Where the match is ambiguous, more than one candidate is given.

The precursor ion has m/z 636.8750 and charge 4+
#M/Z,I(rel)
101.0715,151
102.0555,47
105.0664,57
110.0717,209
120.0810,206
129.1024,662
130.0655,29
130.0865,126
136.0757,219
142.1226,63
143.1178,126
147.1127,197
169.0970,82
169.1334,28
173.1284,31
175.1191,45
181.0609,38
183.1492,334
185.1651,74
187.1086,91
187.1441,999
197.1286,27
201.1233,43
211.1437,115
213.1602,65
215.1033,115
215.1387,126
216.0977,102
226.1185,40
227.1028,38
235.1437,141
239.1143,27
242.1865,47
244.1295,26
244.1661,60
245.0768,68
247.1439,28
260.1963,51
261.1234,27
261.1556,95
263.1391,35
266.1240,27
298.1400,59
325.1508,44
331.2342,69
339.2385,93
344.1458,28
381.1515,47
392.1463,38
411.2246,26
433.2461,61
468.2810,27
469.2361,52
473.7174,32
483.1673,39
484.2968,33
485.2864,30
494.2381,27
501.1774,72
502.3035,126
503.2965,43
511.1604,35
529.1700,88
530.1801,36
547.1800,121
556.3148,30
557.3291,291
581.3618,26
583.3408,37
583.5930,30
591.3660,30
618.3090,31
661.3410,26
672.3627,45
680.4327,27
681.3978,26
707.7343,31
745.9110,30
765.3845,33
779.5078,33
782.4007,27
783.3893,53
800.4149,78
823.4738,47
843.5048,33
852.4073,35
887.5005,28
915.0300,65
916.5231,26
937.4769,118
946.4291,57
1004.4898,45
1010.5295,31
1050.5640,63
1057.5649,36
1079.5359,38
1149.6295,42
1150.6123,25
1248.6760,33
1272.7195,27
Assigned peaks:
147.1127	y1 +K
260.1963	y2 +L
331.2342	y3 +A
557.3291	y5 +PE
672.3627	y6 +D
800.4149	y7 +Q
937.4769	y8 +H
469.2361	y8^2
1050.5640	y9 +I
1149.6295	y10 +V
1248.6760	y11 +V
681.3978	y12^2 +I
745.9110	y13^2 +E
915.0300	y16^2 +PLK
583.3408	y20^4
215.1387	b2 +TI
129.1024	y1-H2O
130.0865	y1-NH3
242.1865	y2-H2O
782.4007	y7-H2O
783.3893	y7-NH3
197.1286	b2-H2O
187.1441	a2
298.1400	internal PEA
339.2385	internal PIK
381.1515	internal HQD
411.2246	internal PEAL
468.2810	internal PLKE
494.2381	internal IHQD
502.3035	internal PIKY
581.3618	internal PLKEI
680.4327	internal PLKEIV
101.0715	imm Q
102.0555	imm E
110.0717	imm H
136.0757	imm Y
583.5930	y20^4 M+1
Putative peptide: TIPIKYPLKEIVVIHQDPEALK
ID confidence: very strong
Elemental formula: C120H198N28O32
Precursor error: -0.7 ppm
Matched intensity: 55%
Backbone bonds with an ion: 14 of 21
Precursor neutral mass: 2543.471 Da
Residues whose order the peaks leave open: T1-I2, P3-Y6, P7-K9, P18-E19

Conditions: Origin (species): Homo sapiens. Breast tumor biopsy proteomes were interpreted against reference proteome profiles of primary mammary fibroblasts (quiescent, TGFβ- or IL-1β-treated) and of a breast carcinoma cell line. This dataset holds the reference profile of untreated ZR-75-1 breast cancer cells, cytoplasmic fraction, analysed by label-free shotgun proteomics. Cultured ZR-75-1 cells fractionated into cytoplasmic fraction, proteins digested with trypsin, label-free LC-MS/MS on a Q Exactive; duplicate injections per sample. Recorded for this sample: strain: ZR-75-1; material: cultured breast cancer cells; health: breast carcinoma cell line; method: label-free LC-MS/MS, Q Exactive. For digestion, trypsin was used. Dissociation method: HCD.